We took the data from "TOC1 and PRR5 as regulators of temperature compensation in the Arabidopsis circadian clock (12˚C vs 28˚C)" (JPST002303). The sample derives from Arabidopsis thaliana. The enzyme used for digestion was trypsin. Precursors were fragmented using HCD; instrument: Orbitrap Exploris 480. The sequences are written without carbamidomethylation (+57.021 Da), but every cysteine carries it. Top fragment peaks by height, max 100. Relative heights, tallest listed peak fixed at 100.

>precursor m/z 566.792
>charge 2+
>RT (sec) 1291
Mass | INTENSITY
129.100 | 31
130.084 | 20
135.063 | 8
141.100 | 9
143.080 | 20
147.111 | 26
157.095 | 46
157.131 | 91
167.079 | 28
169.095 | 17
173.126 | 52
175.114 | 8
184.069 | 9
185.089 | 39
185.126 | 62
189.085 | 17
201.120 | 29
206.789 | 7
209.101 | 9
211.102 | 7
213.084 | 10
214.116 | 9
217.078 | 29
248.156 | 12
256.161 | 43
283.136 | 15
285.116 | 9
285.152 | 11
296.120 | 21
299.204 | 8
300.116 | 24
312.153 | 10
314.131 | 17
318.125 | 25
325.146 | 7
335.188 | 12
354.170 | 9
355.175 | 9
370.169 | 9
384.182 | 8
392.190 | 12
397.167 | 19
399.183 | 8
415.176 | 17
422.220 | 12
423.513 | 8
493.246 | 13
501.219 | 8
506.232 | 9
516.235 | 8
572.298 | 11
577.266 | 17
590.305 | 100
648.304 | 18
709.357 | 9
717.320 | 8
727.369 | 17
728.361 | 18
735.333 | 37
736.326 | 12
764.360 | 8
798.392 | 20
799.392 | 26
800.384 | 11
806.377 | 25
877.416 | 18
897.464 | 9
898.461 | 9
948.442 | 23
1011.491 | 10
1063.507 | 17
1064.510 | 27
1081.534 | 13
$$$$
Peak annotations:
| m/z | ion |
|---|---|
| 129.100 | y1-18 |
| 130.084 | y1-17 |
| 147.111 | y1 |
| 157.131 | a2 |
| 185.126 | b2 |
| 214.116 | internal AAA |
| 256.161 | b3 |
| 392.190 | y3 |
| 506.232 | y4 |
| 577.266 | y5 |
| 648.304 | y6 |
| 717.320 | y7-18 |
| 735.333 | y7 |
| 806.377 | y8 |
| 877.416 | y9 |
| 948.442 | y10 |
Match: AIAAASAANNMK, probability 0.99
Modified residues: none
Formula: C46H81N15O16S
Bonds covered: 9 of 11
Observed mass: 1131.569 Da
Residues the ladder does not order: A1-I2, N10-M11